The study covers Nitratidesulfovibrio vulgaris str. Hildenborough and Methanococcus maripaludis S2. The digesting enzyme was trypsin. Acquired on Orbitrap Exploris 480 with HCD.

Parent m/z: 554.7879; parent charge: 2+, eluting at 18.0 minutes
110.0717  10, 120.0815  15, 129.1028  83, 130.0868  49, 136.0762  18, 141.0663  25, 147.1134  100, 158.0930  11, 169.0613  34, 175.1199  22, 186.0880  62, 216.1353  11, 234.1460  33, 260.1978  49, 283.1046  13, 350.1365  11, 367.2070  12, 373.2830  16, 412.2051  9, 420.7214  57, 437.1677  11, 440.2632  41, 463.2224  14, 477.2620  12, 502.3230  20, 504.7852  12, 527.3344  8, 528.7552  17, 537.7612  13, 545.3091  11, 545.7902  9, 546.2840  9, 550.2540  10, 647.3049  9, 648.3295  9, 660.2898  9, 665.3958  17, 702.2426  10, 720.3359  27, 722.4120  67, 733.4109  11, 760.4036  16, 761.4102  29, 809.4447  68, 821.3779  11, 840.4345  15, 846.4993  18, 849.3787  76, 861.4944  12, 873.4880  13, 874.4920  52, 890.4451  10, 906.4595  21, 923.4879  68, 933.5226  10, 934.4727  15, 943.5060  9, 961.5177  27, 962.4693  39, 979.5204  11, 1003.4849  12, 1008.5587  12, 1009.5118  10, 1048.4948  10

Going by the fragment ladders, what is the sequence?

Taking the precursor at m/z 554.7879 with its charge of 2+, we get a neutral mass of 1107.561 Da.

The y series goes from the C-terminus, and its starting value is water plus a proton (19.018):
y1 147.1134: +128.0956 = K
y2 260.1978: +113.0844 = L/I
y3 373.2830: +113.0852 = L/I
y4 502.3230: +129.0400 = E
y5 665.3958: +163.0728 = Y
y6 722.4120: +57.0162 = G
y7 809.4447: +87.0327 = S
y8 923.4879: +114.0432 = N
Delta mass, final y ion to intact peptide (MH+): 185.08 = a gap that fits A + N, or G + Q (order open)

b ions, from the N-terminus, starting at a proton (1.007):
b2 186.0880: +185.0807 = a gap that fits A + N, or G + Q (order open)
b 849.3787: +663.2907 = an unassigned stretch
b 962.4693: +113.0906 = L/I
Remaining mass between the last b ion and MH+ - H2O: 128.09 = K

Sequence with mass gaps: [185.0807 Da]NSGYELLK. Leu and Ile weigh the same, so both are written L.

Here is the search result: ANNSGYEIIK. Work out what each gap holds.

Gap 185.0807 -> AN (185.080)
The whole peptide comes to 1107.556 Da, against 1107.561 measured.

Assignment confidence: secure
Labelled peaks:
y1-H2O 129.10
y1-NH3 130.09
Imm-Y 136.08
y1 147.11
a2 158.09
b2-NH3 169.06
b2 186.09
y2 260.20
b3-NH3 283.10
int GYE 350.14
y3 373.28
int SGYE 437.17
int GYEI 463.22
y4 502.32
y5 665.40
y6 722.41
y7 809.44
a8 821.38
b8 849.38
y8-NH3 906.46
y8 923.49
a9 934.47
b9 962.47